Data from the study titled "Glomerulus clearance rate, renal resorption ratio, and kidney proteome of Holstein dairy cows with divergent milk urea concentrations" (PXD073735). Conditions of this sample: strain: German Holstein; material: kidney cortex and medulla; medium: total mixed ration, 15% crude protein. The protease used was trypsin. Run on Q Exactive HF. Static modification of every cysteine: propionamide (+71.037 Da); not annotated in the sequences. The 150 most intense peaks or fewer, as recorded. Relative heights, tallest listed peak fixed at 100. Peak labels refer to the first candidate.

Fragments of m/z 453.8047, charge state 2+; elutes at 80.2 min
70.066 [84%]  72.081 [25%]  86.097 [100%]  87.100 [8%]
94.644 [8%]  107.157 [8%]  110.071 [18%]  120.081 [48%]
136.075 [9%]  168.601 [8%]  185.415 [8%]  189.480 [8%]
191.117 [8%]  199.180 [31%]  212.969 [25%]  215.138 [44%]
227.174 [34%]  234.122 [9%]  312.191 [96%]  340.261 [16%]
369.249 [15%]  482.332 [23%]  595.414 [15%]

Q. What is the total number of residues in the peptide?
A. The peptide is 9 residues long.

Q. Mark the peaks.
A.
- 215.138: y2+ +PV
- 312.191: y3+ +P
- 227.174: b2+ +LL
- 340.261: b3+ +I
- 595.414: b6+ +LAA
- 199.180: a2+
- 369.249: ILAA internal
- 70.066: P immonium
- 72.081: V immonium
- 86.097: L/I immonium
- 87.100: L/I immonium isotope

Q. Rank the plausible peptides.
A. LLILAAPPV - 0.95

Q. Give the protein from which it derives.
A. NHL repeat-containing protein 3 (NHLRC3, A0A3Q1LRT0), residues 284 to 292.